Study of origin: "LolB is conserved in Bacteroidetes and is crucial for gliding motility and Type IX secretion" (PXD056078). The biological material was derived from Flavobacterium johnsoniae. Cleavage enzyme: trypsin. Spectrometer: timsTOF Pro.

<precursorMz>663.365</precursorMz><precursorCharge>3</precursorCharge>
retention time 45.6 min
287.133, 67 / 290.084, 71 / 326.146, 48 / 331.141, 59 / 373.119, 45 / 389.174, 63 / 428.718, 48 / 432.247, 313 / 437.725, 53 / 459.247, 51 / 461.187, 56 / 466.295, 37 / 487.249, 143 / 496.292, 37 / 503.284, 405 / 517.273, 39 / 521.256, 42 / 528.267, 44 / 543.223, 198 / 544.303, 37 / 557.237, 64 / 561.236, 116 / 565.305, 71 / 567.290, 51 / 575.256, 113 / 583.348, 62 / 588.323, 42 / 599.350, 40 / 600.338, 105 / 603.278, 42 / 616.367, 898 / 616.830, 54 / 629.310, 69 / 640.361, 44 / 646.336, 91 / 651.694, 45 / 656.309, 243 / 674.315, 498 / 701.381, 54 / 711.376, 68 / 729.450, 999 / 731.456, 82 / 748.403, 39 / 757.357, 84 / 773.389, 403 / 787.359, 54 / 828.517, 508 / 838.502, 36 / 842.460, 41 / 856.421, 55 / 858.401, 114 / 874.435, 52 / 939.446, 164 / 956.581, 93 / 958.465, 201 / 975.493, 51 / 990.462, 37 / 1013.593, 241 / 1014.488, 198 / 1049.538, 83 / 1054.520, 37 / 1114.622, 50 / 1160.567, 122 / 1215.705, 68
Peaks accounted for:
432.247,y4
503.284,y5
616.367,y6
729.450,y7
828.517,y8
956.581,y9
1013.593,y10
1215.705,y12
331.141,b3
561.236,b5
674.315,b6
773.389,b7
874.435,b8
975.493,b9
1160.567,b11
599.350,y6-NH3
543.223,b5-H2O
656.309,b6-H2O
856.421,b8-H2O
1014.488,b10-H2O
290.084,int(C[+57.0215]E)
First choice: VAC[+57.0215]ETLVTTGQVILAGEVK
Certainty: very strong, 99%
PTMs: carbamidomethylation on C3; Chemical formula: C86H150N22O29S; Calculated monoisotopic mass: 1987.0660 Da; Share of listed intensity explained: 67%; From protein: S-adenosylmethionine synthase (metK, A5FJU1); Precursor neutral mass: 1987.073 Da; Order not fixed by the main ion series: V1-C3, E4-T5, G16-K19